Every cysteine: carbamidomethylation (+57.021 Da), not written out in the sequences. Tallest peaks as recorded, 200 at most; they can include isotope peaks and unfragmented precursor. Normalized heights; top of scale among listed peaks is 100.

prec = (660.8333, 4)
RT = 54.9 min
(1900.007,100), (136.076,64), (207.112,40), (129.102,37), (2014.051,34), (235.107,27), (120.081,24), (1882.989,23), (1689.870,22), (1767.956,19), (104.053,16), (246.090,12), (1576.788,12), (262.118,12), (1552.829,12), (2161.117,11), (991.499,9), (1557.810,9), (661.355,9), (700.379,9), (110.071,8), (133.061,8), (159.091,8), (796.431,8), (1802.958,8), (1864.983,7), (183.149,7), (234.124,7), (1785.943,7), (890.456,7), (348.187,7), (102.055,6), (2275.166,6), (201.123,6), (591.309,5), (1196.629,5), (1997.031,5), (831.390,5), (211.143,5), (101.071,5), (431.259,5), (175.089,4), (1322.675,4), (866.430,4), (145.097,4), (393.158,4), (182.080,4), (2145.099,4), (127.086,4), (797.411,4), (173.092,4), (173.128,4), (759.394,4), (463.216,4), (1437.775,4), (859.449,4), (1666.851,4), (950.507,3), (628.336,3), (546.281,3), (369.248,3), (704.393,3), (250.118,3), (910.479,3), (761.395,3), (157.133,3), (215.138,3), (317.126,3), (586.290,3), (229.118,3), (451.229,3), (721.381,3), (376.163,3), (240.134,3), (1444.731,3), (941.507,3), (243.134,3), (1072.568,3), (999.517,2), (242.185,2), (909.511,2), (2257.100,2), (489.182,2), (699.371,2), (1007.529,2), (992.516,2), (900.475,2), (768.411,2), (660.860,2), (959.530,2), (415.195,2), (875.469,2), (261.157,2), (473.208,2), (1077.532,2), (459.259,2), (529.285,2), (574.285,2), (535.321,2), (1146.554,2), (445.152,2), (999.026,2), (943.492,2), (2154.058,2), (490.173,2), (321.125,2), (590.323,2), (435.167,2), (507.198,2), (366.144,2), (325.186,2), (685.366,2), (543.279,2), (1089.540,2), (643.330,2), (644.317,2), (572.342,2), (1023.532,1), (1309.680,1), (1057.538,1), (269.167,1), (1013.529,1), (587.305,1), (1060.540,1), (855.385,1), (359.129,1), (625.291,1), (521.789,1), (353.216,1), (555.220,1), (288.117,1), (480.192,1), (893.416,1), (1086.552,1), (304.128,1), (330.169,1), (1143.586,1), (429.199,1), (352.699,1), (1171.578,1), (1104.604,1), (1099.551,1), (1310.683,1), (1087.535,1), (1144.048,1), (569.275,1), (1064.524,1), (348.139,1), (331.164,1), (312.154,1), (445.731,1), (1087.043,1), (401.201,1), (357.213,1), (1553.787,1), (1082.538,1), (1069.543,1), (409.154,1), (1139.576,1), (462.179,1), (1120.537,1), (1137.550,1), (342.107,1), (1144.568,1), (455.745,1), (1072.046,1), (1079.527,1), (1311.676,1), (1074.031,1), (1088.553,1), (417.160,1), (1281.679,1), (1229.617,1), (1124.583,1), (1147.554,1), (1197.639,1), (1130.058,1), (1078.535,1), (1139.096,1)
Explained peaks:
102.055 imm(E)
104.053 imm(M)
120.081 imm(F)
133.061 y1
136.076 imm(Y)
173.128 int. IS-CO
183.149 int. PI-CO
201.123 int. IS
207.112 a2
211.143 int. PI
215.138 int. IT
229.118 int. DI
234.124 int. NF-CO
235.107 b2
242.185 int. LK
243.134 int. EL
246.090 int. MN
261.157 y2
262.118 int. NF
288.117 int. TGE
317.126 int. AMN
325.186 int. NPI
331.164 y3-NH3
348.139 b3-H2O
348.187 y3
352.699 y6^2
357.213 int. LKD
366.144 b3
376.163 int. NFN
393.158 int. MNF
401.201 int. ITGE
445.731 y8^2
459.259 int. KDSK
462.179 b4-H2O
463.216 y4
473.208 int. SRND
480.192 b4
507.198 int. MNFN
574.285 y5-NH3
591.309 y5
704.393 y6
890.456 y8
941.507 y17-H2O^2
950.507 y17^2
991.499 y9
1007.529 y18^2
1064.524 b9
1576.788 y14
1689.870 y15
1785.943 y16-NH3
1802.958 y16
1882.989 y17-NH3
1900.007 y17
1997.031 y18-NH3
2014.051 y18
2161.117 y19
2275.166 y20
Peptide: YAMNFNPIISRNDITGELKDSKN
Chance of being right: 99%
Chemical formula: C114H182N32O38S
Monoisotopic mass: 2639.3014 Da
Error: +1.0 ppm
From protein: NAD(P)H dehydrogenase [quinone] 1 (Nqo1, Q64669)

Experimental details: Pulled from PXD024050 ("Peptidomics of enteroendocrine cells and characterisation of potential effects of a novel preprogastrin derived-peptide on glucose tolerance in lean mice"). The sample is from Mus musculus. Protease digestion: not performed. The measurements were made on Q Exactive.